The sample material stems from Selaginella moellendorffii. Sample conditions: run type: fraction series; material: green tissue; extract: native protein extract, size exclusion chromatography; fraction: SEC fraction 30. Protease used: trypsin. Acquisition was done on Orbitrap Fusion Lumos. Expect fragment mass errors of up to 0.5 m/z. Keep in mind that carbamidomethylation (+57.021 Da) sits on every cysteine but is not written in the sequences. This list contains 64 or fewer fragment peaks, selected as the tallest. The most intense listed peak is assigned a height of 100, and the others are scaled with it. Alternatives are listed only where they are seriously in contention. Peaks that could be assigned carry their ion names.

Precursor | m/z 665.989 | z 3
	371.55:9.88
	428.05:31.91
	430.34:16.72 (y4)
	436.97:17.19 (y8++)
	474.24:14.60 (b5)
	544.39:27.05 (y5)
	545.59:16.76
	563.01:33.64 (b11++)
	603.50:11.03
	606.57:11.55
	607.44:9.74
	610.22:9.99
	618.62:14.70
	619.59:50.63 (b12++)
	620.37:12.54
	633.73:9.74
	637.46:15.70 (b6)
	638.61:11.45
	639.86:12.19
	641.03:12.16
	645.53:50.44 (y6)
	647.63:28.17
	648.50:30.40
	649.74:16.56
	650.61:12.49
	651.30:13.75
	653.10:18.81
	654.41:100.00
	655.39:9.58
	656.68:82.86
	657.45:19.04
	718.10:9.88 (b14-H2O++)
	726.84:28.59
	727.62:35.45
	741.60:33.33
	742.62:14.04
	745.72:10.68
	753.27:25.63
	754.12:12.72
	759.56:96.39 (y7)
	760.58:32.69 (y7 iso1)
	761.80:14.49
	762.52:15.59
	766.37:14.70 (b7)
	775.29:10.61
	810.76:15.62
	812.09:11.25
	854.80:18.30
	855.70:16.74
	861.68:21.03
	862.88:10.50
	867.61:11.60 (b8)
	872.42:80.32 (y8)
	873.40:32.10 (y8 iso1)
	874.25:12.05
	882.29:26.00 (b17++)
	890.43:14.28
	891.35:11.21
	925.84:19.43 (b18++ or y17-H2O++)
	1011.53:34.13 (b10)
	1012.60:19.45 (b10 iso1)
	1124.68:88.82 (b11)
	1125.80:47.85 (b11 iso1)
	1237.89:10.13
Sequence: AGESEYETSGIINTNPVSK, near certain
Mods: none | Theoretical neutral mass: 1994.9433 Da | Intensity explained: 47% | Cleavages seen: 11 of 18 | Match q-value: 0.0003 | Neutral mass: 1994.945 Da | Order taken from the database: A1-E5, S9-G10, P16-V17, S18-K19